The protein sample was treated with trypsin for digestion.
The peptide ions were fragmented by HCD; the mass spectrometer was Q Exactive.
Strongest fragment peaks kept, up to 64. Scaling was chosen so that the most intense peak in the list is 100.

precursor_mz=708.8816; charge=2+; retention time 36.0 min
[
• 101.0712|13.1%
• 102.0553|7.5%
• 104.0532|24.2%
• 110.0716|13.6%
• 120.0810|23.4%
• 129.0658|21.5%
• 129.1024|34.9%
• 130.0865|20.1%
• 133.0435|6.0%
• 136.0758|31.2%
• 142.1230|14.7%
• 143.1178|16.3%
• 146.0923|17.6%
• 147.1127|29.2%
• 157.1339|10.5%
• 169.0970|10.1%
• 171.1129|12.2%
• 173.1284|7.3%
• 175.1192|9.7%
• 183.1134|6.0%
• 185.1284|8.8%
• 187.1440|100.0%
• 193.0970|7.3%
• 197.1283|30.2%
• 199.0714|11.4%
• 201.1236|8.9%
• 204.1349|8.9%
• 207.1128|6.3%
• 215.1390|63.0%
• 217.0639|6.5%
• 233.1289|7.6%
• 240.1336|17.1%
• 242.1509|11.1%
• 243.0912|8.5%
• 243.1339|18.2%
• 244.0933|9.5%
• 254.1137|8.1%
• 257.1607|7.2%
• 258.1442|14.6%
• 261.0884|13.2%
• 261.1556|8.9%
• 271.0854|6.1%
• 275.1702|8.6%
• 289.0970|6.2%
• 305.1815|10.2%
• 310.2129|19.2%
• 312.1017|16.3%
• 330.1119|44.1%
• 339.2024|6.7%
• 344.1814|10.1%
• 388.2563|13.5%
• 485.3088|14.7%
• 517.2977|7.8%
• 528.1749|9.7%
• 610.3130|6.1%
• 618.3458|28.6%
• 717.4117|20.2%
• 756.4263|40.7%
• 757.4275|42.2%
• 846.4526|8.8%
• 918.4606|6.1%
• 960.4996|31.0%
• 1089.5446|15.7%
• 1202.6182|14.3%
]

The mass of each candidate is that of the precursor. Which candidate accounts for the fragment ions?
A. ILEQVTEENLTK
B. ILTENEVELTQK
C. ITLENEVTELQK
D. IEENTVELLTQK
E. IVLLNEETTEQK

C, i.e. ITLENEVTELQK. Number of matched b and y ions: 1 for A, 7 for B, 11 for C, 3 for D and 2 for E.

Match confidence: 0.99
What each peak is: 147.1127: y_1, 275.1702: y_2, 388.2563: y_3, 517.2977: y_4, 618.3458: y_5, 717.4117: y_6, 846.4526: y_7, 960.4996: y_8, 1089.5446: y_9, 1202.6182: y_10, 215.1390: b_2, 129.1024: y_1-H2O, 130.0865: y_1-NH3, 257.1607: y_2-H2O, 258.1442: y_2-NH3, 197.1283: b_2-H2O, 310.2129: b_3-H2O, 187.1440: a_2, 344.1814: internal-TLE, 101.0712: Imm-Q, 102.0553: Imm-E